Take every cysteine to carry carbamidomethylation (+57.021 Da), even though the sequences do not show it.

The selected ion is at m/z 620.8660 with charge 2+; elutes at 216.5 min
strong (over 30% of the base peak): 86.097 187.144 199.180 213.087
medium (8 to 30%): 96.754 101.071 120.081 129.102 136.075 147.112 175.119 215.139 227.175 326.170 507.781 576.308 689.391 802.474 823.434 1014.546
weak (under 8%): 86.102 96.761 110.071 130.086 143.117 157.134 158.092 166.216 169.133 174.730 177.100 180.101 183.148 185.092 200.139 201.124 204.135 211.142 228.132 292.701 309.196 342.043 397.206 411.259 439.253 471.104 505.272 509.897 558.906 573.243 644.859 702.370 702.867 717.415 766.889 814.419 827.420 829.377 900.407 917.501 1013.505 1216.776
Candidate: LLPDIIATTQR (very strong, 99%)
Chemical formula: C55H97N15O17
Calculated mass: 1239.7187 Da
Share of listed intensity explained: 55%
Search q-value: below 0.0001
Protein: TOG domain-containing protein (TRIADDRAFT_58366, B3S1W8)
Location: 1612-1622
Observed mass: 1239.717 Da
Stretches of unproven order: T8-Q10
Assignments: 86.097 immonium L/I, 101.071 immonium Q, 158.092 y1-NH3, 175.119 y1, 183.148 LP-CO internal, 185.092 PD-CO internal, 199.180 a2, 211.142 LP internal, 213.087 PD internal, 227.175 b2, 326.170 LPD internal, 411.259 a4, 439.253 b4, 505.272 y4, 507.781 y9²⁺, 576.308 y5, 689.391 y6, 802.474 y7, 917.501 y8, 1014.546 y9

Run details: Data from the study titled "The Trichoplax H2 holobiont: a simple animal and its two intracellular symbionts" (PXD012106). Origin (species): Trichoplax sp. H2. Experimental condition: material: whole animals. Peptides were produced with trypsin as the protease. Tandem mass spectra were obtained on Q Exactive by means of HCD fragmentation.